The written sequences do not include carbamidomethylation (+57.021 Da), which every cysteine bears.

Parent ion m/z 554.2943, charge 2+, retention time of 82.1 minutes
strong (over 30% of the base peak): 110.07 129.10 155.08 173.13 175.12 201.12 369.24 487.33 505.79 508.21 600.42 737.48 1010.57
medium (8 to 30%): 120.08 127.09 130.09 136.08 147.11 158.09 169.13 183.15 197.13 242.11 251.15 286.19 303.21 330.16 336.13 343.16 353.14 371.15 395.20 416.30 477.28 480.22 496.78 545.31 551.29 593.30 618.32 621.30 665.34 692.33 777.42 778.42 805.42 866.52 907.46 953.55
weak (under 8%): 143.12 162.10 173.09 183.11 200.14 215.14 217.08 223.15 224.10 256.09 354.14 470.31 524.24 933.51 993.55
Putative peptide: SLEINGVGYR
Conf.: 99%
Next best: none
Modified residues: none; Monoisotopic mass: 1106.5720 Da; Precursor error: +1.8 ppm; Bond coverage: 6 of 9; Neutral mass: 1106.574 Da
Assignments: Y immonium 136.08, y1-NH3 158.09, a2 173.13, y1 175.12, b2-H2O 183.11, b2 201.12, b3 330.16, y3 395.20, y5 551.29, y6 665.34, y7 778.42, y8 907.46

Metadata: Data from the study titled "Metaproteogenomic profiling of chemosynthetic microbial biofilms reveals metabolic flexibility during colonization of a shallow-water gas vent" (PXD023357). Conditions of this sample: organism: microbial mat metagenome (Epsilon- and Gammaproteobacteria); material: filamentous microbial biofilm; setting: shallow-water marine gas vent, about 3 m depth; extract: total protein, Laemmli buffer and urea, in-gel trypsin digest; method: label-free nanoLC-MS/MS, C18, Q Exactive HF, data-dependent acquisition. Proteins were digested with trypsin.